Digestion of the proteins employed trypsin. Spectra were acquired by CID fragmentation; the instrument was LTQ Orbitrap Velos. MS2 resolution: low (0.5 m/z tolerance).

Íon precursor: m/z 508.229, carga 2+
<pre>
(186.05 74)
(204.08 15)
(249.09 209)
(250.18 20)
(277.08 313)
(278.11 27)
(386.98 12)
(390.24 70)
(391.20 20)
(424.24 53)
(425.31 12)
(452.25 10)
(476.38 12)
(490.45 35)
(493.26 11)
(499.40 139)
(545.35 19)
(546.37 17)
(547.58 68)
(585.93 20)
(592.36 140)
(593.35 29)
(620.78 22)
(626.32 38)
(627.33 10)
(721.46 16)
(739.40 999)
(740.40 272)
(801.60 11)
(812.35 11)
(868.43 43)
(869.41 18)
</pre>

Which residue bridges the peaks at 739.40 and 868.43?
The step is 129.03; glutamate (E) has residue mass 129.04 and matches it.

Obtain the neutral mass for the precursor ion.
Result 1014.443 Da; calc: (m/z − 1.00728) × 2.

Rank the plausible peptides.
FEFSDWGK
Match confidence: very strong, 99%
Competing matches: none in contention

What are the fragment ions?
ion	m/z
y2-H2O	186.05
a2	249.09
b2	277.08
y3	390.24
y3 iso1	391.20
b3	424.24
b3 iso1	425.31
b4-H2O	493.26
prec-H2O(2+)	499.40
y5	592.36
y5 iso1	593.35
b5	626.32
b5 iso1	627.33
y6	739.40
y6 iso1	740.40
b6	812.35
y7	868.43

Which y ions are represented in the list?
y3, y5, y6 and y7.

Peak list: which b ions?
b2, b3, b5 and b6.

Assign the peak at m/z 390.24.
m/z 390.24 represents y3, namely the last 3 residues (WGK), charge 1+.